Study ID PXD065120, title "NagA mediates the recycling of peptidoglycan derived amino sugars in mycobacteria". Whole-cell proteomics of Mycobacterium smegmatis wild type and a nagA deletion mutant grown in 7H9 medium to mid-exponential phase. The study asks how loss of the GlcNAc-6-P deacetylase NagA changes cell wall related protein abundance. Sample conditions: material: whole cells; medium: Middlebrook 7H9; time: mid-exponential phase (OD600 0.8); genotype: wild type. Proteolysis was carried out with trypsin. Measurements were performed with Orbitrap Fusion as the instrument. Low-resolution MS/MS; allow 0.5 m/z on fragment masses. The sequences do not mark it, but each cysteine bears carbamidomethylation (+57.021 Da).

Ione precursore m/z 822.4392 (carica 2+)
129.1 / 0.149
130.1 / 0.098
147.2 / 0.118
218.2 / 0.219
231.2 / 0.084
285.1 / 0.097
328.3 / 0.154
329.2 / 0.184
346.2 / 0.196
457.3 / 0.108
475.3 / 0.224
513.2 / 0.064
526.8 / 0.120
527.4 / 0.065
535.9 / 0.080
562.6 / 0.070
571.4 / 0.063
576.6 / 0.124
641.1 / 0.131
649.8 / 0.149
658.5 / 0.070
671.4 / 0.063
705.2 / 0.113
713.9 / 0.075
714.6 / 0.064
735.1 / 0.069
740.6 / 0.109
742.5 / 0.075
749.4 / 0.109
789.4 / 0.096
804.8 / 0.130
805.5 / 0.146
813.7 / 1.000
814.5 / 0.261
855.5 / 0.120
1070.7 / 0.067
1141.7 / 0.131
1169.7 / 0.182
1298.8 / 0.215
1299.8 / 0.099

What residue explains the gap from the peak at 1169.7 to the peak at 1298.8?
Observed difference: 129.1. Matching residue: glutamate (E). Residue mass: 129.0.

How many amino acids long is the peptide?
A total of 14 residues.

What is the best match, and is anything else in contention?
QRKEEAINTVEQAK
ID confidence: fairly high

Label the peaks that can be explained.
129.1,y1-H2O
147.2,y1
218.2,y2
285.1,b2
328.3,y3-H2O
329.2,y3-NH3
346.2,y3
457.3,y4-H2O
475.3,y4
535.9,b9²⁺
658.5,y6-NH3
671.4,b5
713.9,b12²⁺
742.5,b6
749.4,b13²⁺ or y13-H2O²⁺
789.4,y7
813.7,p-H2O²⁺
855.5,b7
1070.7,b9
1141.7,a10
1169.7,b10
1298.8,b11
1299.8,b11 13C